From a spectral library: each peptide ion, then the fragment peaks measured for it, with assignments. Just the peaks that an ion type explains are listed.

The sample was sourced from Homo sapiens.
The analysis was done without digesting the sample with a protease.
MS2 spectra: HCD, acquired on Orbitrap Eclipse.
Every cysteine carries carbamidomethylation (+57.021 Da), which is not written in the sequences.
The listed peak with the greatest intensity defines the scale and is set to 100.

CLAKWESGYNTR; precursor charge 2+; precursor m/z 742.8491
133.0417,10 = a1
136.0744,7 = Y immonium
159.0906,4 = W immonium
175.1174,9 = y1
200.1381,17 = internal AK
246.1260,81 = a2
274.1214,37 = b2
345.1585,29 = b3
373.1810,5 = y3-NH3
473.2484,3 = b4
570.7716,11 = y9++
606.2922,7 = y10++
610.2961,12 = y5
659.3284,5 = b5
680.3011,3 = y6-NH3
697.3259,34 = y6
733.8300,4 = parent-H2O++
734.3372,8 = parent-NH3++
808.3575,4 = y7-H2O
826.3660,49 = y7
995.4250,4 = y8-NH3
1012.4424,100 = y8
1140.5364,28 = y9
1211.5721,32 = y10
ID confidence: high, 99%

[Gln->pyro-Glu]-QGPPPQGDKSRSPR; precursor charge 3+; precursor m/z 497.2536
175.1180,7 = y1
266.1127,34 = b3
365.7207,16 = y6++
408.8868,14 = y11+++
441.2354,14 = y12+++
451.7435,12 = y8++
488.2214,49 = b10++
515.7769,6 = y9++
555.2878,6 = y10-H2O++
555.7890,13 = y10-NH3++
564.2998,100 = y10++
603.8217,4 = y11-H2O++
604.3090,8 = y11-NH3++
612.8267,50 = y11++
885.4480,4 = y8-NH3
ID confidence: high, 99%

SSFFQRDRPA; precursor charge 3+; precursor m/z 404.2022
120.0793,100 = F immonium
147.0750,29 = a2
175.0698,10 = b2
187.1065,20 = y2
207.1116,33 = internal SF-CO
235.1077,5 = internal SF
276.1331,5 = internal FQ
343.2078,14 = y3
371.7012,7 = y6++
436.7228,4 = y7-NH3++
445.2354,37 = y7++
458.2361,8 = y4
510.2607,3 = y8-NH3++
518.7704,69 = y8++
547.2660,4 = internal FQRD
553.2806,7 = y9-H2O++
562.2855,43 = y9++
579.3036,3 = internal FFQR
597.3102,12 = y5-NH3
725.3704,17 = y6-NH3
872.4320,15 = y7-NH3
ID confidence: high, 99%